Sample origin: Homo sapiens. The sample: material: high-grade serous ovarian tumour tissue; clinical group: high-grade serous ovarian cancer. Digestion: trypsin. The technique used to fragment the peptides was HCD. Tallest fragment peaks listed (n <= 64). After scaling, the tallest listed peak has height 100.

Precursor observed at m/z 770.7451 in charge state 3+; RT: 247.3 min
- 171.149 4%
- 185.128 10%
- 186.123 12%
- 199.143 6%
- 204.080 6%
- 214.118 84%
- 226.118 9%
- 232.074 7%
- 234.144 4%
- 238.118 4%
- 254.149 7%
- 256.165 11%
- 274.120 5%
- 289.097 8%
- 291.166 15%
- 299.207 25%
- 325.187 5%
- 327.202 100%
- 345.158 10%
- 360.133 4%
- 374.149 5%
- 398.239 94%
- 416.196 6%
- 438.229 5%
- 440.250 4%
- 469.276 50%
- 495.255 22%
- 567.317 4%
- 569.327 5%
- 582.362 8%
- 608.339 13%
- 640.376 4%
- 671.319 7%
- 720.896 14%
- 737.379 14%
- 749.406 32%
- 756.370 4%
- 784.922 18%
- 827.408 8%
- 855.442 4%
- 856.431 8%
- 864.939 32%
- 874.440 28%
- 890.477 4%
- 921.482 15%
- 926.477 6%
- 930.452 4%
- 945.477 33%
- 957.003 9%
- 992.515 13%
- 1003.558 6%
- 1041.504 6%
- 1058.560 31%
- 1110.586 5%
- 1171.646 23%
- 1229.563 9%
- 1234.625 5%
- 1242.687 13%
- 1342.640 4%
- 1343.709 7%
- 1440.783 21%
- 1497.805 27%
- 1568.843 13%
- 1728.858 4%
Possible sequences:
- (+43.01)-GLIAAIC(+57.02)AGPTALLAHEIGFGSK, near certain
Molecular formula: C103H168N28O30S; Calculated mass: 2309.2202 Da; Error: -2.9 ppm; Explained intensity: 86%; Taxon: Homo sapiens
Marked peaks:
185.128: int. IA
186.123: a2
204.080: int. C(+57.02)A-CO
214.118: b2
226.118: int. AGP
232.074: int. C(+57.02)A
234.144: y2
256.165: int. IAA
274.120: int. IC(+57.02)
289.097: int. C(+57.02)AG
291.166: y3
299.207: a3
327.202: b3
345.158: int. AIC(+57.02)
398.239: b4
416.196: int. AAIC(+57.02)
469.276: b5
495.255: y5
582.362: b6
608.339: y6
720.896: y14^2
737.379: y7
749.406: y15^2
784.922: y16^2
856.431: y8-H2O
864.939: y17^2
874.440: y8
921.482: y18^2
945.477: y9
957.003: y19^2
992.515: y20^2
1058.560: y10
1171.646: y11
1242.687: y12
1440.783: y14
1497.805: y15
1568.843: y16
1728.858: y17